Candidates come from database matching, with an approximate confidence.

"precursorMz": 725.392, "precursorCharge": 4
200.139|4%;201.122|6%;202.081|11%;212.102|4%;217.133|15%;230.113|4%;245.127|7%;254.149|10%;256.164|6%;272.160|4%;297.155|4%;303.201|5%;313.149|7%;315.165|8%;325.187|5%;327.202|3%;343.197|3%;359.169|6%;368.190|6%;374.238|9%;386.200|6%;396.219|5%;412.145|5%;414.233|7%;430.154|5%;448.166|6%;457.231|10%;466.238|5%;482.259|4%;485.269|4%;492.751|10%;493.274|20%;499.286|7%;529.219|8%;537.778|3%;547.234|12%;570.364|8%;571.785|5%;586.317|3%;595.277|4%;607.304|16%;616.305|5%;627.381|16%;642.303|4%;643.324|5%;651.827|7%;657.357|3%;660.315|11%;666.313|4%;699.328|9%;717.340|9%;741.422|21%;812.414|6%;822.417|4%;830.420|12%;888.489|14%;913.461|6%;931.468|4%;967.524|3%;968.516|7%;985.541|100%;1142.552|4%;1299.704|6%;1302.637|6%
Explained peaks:
* 303.201 = y3
* 374.238 = y4
* 570.364 = y6
* 627.381 = y7
* 741.422 = y8
* 888.489 = y9
* 985.541 = y10
* 493.274 = y10 2+
* 1299.704 = y13
* 448.166 = b5
* 547.234 = b6
* 660.315 = b7
* 717.340 = b8
* 830.420 = b9
* 931.468 = b10
* 1302.637 = b15
* 968.516 = y10-NH3
* 430.154 = b5-H2O
* 529.219 = b6-H2O
* 642.303 = b7-H2O
* 699.328 = b8-H2O
* 812.414 = b9-H2O
* 913.461 = b10-H2O
* 1142.552 = b13-H2O
* 201.122 = int. IS
* 202.081 = int. SN
* 212.102 = int. AAS-H2O
* 217.133 = int. PF-CO
* 230.113 = int. AAS
* 245.127 = int. PF
* 254.149 = int. GPV
* 256.164 = int. AAL
* 272.160 = int. GIT
* 297.155 = int. ISN-H2O
* 315.165 = int. ISN
* 325.187 = int. NIP
* 327.202 = int. AALA
* 343.197 = int. GITA
* 359.169 = int. PFN
* 368.190 = int. NGPV
* 386.200 = int. AISN
Proposed peptides:
* TGSSDVIGITAASAALAISNIPFNGPVAGVK, probability 99%
Formula: C128H212N34O42
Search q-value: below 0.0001
Source protein: Polyribonucleotide nucleotidyltransferase (pnp, A0A0K2GJQ2)
Protein positions: 121-151
Measured neutral mass: 2897.539 Da

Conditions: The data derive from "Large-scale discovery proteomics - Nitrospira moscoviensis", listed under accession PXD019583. This one is from Nitrospira moscoviensis. Experimental condition: run type: fraction series; strain: M-1; genome: NZ_CP011801.1; material: cells; medium: NOB mineral salts medium with nitrite; setting: membrane bioreactor, steady state; extract: soluble protein fraction, high pH reversed-phase fractionated; fraction: high pH fraction 8. The peptides result from digestion with trypsin. The instrument in this experiment was Q Exactive.